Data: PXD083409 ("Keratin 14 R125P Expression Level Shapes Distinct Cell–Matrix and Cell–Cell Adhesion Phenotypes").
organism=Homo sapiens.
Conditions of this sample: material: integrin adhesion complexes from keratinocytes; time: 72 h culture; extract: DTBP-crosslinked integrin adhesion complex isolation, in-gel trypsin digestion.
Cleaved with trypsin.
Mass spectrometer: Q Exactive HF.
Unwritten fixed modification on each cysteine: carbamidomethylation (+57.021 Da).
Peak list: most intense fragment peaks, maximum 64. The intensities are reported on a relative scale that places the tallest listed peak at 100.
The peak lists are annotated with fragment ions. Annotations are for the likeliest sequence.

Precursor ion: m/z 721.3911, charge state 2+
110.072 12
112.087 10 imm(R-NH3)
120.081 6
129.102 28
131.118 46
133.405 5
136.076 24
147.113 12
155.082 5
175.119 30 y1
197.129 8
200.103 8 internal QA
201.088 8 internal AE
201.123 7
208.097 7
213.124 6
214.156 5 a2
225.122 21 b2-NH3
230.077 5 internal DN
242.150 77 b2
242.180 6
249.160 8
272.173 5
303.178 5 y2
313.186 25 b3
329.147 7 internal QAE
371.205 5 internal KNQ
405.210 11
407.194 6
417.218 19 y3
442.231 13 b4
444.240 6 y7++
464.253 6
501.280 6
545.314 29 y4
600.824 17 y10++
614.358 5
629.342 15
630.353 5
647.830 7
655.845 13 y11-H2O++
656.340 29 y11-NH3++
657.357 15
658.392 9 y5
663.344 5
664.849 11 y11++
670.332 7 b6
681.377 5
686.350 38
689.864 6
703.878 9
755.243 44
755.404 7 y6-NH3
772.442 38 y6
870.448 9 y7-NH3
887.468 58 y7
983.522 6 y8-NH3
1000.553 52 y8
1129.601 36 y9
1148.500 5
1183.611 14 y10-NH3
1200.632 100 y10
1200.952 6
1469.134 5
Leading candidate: LQAEIDNIKNQR
Match confidence: 0.99
Modified residues: none; Chemical formula: C60H104N20O21; Monoisotopic mass: 1440.7685 Da; Precursor mass error: -0.6 ppm; Explained intensity: 64%; Bonds covered: 11 of 11; Species: Homo sapiens; Precursor neutral mass: 1440.768 Da; Stretches of unproven order: none